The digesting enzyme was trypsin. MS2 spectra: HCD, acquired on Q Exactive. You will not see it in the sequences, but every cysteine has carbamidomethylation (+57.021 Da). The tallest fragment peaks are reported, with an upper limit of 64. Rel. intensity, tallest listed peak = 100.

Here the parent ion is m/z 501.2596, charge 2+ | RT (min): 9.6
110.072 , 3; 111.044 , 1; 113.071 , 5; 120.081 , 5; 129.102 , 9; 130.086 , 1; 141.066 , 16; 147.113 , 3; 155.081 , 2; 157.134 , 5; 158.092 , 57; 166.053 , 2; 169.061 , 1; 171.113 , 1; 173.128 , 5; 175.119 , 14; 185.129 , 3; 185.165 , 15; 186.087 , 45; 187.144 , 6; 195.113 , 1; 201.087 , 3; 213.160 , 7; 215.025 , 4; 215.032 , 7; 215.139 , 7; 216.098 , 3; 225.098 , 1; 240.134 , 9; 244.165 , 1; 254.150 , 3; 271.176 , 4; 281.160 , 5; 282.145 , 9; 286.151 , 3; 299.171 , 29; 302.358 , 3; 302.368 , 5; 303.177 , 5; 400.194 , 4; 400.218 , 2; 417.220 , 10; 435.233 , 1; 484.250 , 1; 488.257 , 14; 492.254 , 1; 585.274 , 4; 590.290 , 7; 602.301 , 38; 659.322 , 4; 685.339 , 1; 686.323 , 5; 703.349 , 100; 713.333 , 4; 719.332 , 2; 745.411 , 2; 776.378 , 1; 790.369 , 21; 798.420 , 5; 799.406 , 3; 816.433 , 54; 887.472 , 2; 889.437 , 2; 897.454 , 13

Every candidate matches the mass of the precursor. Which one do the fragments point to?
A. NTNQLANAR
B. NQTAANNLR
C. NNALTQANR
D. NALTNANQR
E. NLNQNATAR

D
b and y ions matched in the spectrum: 3 for A, 2 for B, 3 for C, 11 for D and 2 for E.

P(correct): 99%
Interpreted peaks:
ion	m/z
y6	703.349
a2	158.092
y7	816.433
b2	186.087
y5	602.301
b3	299.171
y1	175.119
y4	488.257
y3	417.220
b3-NH3	282.145
internal-LT	215.139
internal-LT-CO	187.144
b3-H2O	281.160
internal-AL-CO	157.134
y7-H2O	798.420
y2	303.177
y6-NH3	686.323
y3-NH3	400.194
a3	271.176
y5-NH3	585.274
internal-AL	185.129
y2-NH3	286.151
y7-NH3	799.406
internal-TN	216.098
b4	400.218
y8	887.472
b2-NH3	169.061
y8-H2O^2	435.233
precursor-H2O^2	492.254
y6-H2O	685.339